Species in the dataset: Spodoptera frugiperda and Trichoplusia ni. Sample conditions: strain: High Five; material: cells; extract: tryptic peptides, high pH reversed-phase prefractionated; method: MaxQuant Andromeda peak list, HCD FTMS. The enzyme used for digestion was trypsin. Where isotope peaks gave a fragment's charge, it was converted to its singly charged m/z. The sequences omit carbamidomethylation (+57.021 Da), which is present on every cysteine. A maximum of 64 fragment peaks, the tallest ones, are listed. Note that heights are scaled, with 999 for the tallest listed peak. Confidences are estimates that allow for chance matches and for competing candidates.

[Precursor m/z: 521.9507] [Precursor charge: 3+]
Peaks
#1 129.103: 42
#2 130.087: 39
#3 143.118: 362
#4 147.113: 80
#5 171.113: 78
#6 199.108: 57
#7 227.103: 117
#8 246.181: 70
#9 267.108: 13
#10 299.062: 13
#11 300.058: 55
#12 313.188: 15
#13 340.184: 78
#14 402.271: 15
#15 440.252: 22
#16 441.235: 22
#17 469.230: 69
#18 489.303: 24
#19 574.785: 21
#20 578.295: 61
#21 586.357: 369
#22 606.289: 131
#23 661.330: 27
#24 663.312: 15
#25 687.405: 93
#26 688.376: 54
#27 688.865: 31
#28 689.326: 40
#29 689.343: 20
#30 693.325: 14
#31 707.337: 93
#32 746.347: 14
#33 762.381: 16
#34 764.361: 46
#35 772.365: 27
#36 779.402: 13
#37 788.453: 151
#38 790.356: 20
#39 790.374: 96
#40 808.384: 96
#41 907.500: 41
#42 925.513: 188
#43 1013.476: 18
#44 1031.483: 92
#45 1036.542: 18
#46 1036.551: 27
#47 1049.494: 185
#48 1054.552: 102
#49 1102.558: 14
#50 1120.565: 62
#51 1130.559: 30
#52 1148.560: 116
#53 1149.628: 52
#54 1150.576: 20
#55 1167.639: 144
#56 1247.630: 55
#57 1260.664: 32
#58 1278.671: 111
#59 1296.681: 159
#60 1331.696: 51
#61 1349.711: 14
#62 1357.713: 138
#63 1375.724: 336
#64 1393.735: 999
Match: GLPEIEHTTPSGVVK, 99%
Theoretical neutral mass: 1562.8304 Da
Explained intensity: 71%
Backbone bonds with an ion: 12 of 14
Species: Trichoplusia ni
Precursor neutral mass: 1562.830 Da
Stretches of unproven order: G1-L2, G12-V13
Annotated peaks: y1-H2O+ (129.103), y1-NH3+ (130.087), a2+ (143.118), y1+ (147.113), b2+ (171.113), int(TP) (199.108), int(PE) (227.103), y2+ (246.181), int(EH) (267.108), y4+ (402.271), int(PSGVV) (440.252), int(PEIE) (469.230), y5+ (489.303), y6+ (586.357), int(PEIEH) (606.289), y7+ (687.405), int(PEIEHT) (707.337), y8+ (788.453), y9-H2O+ (907.500), y9+ (925.513), y10-H2O+ (1036.542), y10+ (1054.552), y11-H2O+ (1149.628), y11+ (1167.639), y12-H2O+ (1278.671), y12+ (1296.681), y13-H2O+ (1375.724), y13+ (1393.735)